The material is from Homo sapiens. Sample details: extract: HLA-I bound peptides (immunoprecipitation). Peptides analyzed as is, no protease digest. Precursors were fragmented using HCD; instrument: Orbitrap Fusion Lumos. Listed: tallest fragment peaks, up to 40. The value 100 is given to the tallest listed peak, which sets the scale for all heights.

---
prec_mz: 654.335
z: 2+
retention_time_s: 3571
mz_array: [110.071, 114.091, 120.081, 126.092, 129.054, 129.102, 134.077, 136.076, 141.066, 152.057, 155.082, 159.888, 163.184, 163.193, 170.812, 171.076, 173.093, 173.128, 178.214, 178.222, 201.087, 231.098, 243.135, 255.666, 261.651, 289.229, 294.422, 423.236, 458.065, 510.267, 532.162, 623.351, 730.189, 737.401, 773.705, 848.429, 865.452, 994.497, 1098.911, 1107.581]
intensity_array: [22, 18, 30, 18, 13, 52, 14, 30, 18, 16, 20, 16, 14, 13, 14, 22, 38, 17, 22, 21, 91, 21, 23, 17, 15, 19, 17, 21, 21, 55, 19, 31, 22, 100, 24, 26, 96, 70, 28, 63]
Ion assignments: 423.236 (y3), 510.267 (y4), 623.351 (y5), 737.401 (y6), 865.452 (y7), 994.497 (y8), 1107.581 (y9), 201.087 (b2), 848.429 (y7-NH3), 173.093 (a2), 243.135 (int EL), 120.081 (immonium F)
Top candidate: AELEQNLSRTF
Confidence: firm
Competing matches: none found
Molecular formula: C56H90N16O20
Calculated mass: 1306.6517 Da
Intensity explained: 53%
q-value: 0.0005
Protein: Bifunctional epoxide hydrolase 2 (EPHX2, P34913)
Position in protein: 395-405
Organism: Homo sapiens
Neutral mass: 1306.655 Da